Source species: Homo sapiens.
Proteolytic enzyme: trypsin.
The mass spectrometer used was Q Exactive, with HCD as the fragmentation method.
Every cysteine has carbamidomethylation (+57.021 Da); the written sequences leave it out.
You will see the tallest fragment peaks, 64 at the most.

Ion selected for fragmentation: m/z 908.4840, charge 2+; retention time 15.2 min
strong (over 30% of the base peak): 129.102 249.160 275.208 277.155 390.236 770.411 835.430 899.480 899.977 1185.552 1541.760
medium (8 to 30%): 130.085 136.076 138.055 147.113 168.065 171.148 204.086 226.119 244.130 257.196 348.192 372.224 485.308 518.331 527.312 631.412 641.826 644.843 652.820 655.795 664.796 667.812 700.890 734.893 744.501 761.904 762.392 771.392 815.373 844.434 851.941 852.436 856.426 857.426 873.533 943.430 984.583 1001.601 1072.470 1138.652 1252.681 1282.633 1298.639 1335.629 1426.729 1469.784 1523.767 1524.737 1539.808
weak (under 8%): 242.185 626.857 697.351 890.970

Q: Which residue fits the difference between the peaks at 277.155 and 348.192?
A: Here the gap is 71.037, a match for alanine (A) with its residue mass of 71.037.

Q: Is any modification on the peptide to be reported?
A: No.

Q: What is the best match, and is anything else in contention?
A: LYASENHQEILKDKK, probability 99%

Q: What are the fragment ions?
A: y1-H2O+ 129.10, y1-NH3+ 130.09, Y immonium 136.08, y1+ 147.11, internal-LK 242.19, internal-KD 244.13, a2+ 249.16, y2-H2O+ 257.20, y2+ 275.21, b2+ 277.16, b3+ 348.19, y3-H2O+ 372.22, y3+ 390.24, internal-LKDK 485.31, y4+ 518.33, y10++ 626.86, y5+ 631.41, y12++ 734.89, y6+ 744.50, y13-NH3++ 761.90, y13++ 770.41, b13++ 771.39, b7+ 815.37, b14++ 835.43, y14++ 851.94, y14++ isotope 852.44, y7+ 873.53, precursor-H2O++ 899.48, precursor-NH3++ 899.98, b8+ 943.43, y8-NH3+ 984.58, y8+ 1001.60, b9+ 1072.47, y9+ 1138.65, b10+ 1185.55, b11+ 1298.64, b12+ 1426.73, b13-H2O+ 1523.77, b13-NH3+ 1524.74, y13+ 1539.81, b13+ 1541.76

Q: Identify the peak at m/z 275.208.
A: Peak m/z 275.208 -> y2+: the last 2 residues (KK), charge 1+.